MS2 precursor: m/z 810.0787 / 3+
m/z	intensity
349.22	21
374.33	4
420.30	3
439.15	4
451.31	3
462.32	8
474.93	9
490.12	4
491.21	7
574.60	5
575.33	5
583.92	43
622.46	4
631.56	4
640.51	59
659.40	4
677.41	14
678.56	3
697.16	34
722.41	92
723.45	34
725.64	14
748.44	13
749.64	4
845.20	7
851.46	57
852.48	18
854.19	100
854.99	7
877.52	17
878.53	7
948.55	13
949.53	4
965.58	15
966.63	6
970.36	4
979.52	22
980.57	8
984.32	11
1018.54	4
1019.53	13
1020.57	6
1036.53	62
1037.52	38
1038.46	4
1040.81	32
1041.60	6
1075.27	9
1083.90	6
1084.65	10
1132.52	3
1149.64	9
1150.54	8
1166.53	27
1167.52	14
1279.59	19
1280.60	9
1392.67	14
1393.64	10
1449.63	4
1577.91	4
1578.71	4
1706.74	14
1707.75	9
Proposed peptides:
1. [+304.2054]-DASVAEAW[+31.9898]LLGQEPYLSSR - 90%
Calculated mass: 2427.2225 Da
Mass error: -3.4 ppm
Intensity explained: 90%
Order taken from the database: S3-V4, P14-Y15, S17-R19
Identified fragments:
349.22	21	y3
374.33	4	none
420.30	3	b1
439.15	4	none
451.31	3	none
462.32	8	y4
474.93	9	b7++
490.12	4	none
491.21	7	b2
574.60	5	none
575.33	5	y10++
583.92	43	b8++
622.46	4	none
631.56	4	none
640.51	59	b9++
659.40	4	b4-H2O
677.41	14	b4
678.56	3	b4 M+1
697.16	34	b10++
722.41	92	y6
723.45	34	y6 M+1
725.64	14	b11++
748.44	13	b5
749.64	4	none
845.20	7	none
851.46	57	y7
852.48	18	y7 M+1
854.19	100	b13++
854.99	7	none
877.52	17	b6
878.53	7	b6 M+1
948.55	13	b7
949.53	4	b7 M+1
965.58	15	none
966.63	6	none
970.36	4	none
979.52	22	y8
980.57	8	y8 M+1
984.32	11	b15++
1018.54	4	y9-H2O
1019.53	13	y9-NH3
1020.57	6	y9-NH3 M+1
1036.53	62	y9
1037.52	38	y9 M+1
1038.46	4	none
1040.81	32	b16++
1041.60	6	none
1075.27	9	b17-H2O++
1083.90	6	none
1084.65	10	none
1132.52	3	none
1149.64	9	y10
1150.54	8	y10 M+1
1166.53	27	b8
1167.52	14	b8 M+1
1279.59	19	b9
1280.60	9	b9 M+1
1392.67	14	b10
1393.64	10	b10 M+1
1449.63	4	b11
1577.91	4	b12
1578.71	4	b12 M+1
1706.74	14	b13
1707.75	9	b13 M+1

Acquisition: Sampled organism(s): Rattus rattus. Recorded for this sample: material: INS-1E insulinoma cells; strain: INS-1E. Protein digestion was performed with trypsin. Fragmentation was carried out by CID, with LTQ Orbitrap Velos as the instrument. Fragment m/z values are accurate only to about 0.5.